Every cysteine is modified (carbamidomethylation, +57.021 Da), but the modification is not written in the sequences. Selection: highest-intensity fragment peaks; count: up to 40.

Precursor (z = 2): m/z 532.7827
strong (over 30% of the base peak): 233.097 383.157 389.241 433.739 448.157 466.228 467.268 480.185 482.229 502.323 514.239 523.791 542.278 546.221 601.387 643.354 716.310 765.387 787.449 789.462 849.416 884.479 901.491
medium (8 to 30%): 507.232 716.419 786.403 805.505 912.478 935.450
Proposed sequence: YNADVIELK
P(correct): 0.99
Modified residues: none
Elemental formula: C48H77N11O16
Theoretical neutral mass: 1063.5550 Da
Precursor mass error: -3.9 ppm
Bond coverage: 6 of 8
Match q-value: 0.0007
Protein match: alanine--glyoxylate transaminase (CHLRE_06g294650v5, A8JFJ2)
Precursor neutral mass: 1063.551 Da
Annotated peaks:
ion	m/z
y4	502.323
y7	787.449
y3	389.241
y8-17	884.479
y5	601.387
b5-17	546.221
y8	901.491
y6	716.419

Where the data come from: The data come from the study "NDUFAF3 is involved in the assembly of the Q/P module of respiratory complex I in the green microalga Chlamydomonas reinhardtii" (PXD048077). The sample was obtained from Chlamydomonas reinhardtii. The sample: material: purified mitochondria; extract: immunoprecipitation eluate. Protease: trypsin. Instrument for these spectra: Q Exactive.